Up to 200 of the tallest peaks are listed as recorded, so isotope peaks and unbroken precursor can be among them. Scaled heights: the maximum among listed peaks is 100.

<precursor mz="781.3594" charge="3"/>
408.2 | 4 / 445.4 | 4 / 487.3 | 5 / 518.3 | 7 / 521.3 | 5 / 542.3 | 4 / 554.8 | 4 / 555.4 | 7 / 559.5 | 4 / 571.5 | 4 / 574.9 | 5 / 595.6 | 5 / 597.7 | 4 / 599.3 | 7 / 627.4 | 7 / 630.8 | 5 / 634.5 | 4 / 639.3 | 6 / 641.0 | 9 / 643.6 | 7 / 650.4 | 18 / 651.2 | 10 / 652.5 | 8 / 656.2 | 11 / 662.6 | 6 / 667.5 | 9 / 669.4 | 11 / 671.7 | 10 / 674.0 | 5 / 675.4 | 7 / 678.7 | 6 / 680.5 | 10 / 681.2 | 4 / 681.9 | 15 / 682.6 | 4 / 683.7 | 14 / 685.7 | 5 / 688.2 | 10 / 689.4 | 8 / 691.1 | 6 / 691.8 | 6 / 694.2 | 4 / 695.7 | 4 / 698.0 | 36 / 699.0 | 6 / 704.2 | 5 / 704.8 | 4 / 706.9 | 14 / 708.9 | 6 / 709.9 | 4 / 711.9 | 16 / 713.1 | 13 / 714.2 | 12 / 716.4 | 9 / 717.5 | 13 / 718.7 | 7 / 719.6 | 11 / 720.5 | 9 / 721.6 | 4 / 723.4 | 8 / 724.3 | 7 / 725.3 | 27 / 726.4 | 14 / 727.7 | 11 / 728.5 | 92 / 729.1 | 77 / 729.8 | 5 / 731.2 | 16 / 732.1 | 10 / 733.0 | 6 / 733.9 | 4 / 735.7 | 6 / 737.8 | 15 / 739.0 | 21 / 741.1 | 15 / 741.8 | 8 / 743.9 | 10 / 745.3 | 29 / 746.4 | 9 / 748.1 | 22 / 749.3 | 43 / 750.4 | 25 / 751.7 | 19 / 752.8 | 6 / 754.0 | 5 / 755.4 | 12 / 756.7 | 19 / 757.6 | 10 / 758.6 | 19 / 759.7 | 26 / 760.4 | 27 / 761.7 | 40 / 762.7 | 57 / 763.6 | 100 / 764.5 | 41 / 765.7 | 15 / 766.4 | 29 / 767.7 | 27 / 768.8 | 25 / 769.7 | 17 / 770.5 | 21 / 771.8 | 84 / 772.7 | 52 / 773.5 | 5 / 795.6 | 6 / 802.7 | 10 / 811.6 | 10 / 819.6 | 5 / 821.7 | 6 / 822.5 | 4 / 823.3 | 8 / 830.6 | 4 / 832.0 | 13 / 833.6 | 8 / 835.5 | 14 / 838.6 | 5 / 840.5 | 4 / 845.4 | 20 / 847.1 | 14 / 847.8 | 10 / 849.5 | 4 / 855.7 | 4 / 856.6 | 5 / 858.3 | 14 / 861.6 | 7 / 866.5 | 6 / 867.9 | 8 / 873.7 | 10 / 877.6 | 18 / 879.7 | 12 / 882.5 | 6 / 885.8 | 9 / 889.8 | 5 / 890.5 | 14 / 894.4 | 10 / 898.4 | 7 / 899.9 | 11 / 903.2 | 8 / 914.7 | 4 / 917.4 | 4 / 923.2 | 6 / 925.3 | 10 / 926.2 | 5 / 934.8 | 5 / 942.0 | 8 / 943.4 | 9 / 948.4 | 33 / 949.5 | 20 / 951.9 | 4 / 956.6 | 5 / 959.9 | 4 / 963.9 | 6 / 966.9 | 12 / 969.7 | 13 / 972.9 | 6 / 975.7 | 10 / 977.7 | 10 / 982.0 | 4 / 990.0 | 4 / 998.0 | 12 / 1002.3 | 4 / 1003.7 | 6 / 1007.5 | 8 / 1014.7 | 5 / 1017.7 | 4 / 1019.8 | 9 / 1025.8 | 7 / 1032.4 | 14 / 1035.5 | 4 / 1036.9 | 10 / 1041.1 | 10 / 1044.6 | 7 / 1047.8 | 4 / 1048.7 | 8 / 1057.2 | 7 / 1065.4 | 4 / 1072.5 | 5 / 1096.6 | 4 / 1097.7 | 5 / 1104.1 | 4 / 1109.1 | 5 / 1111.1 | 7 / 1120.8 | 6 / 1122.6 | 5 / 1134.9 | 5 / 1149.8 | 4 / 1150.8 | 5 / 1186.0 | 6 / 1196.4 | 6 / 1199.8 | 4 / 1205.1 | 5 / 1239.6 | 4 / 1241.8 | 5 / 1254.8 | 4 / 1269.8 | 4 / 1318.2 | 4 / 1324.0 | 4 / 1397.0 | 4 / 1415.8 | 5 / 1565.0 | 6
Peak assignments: 650.4 -> y6, 948.4 -> y9 +GLQ, 656.2 -> y12(2+) +M(+31.99)EA, 763.6 -> y14(2+) +SQ, 943.4 -> y17(2+) +DML, 1007.5 -> y18(2+) +Q, 698.0 -> b12(2+), 847.1 -> b15(2+) +GLQ, 890.5 -> b16(2+) +S, 1041.1 -> b19(2+) +DGE, 949.5 -> y9 isotope
Call: KISQDMLSQM(+31.99)EAGLQSDGESR (likely, 75%); or KISQDM(+31.99)LSQMEAGLQSDGESR (unlikely, 10%); or another sequence or form (unlikely, 15%)
Source protein: Phosphotransferase (SELMODRAFT_269299, D8SWF6)
Position in protein: 44-64
Protein's organism: Selaginella moellendorffii
Precursor neutral mass: 2341.056 Da

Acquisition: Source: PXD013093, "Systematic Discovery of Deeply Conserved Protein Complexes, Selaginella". The sample under study is from Selaginella moellendorffii. Experimental condition: run type: fraction series; material: green tissue; extract: native protein extract, size exclusion chromatography; fraction: SEC fraction 05. The protease used was trypsin. Data acquired on Orbitrap Fusion Lumos. The fragment scans are low resolution (about ±0.5 m/z).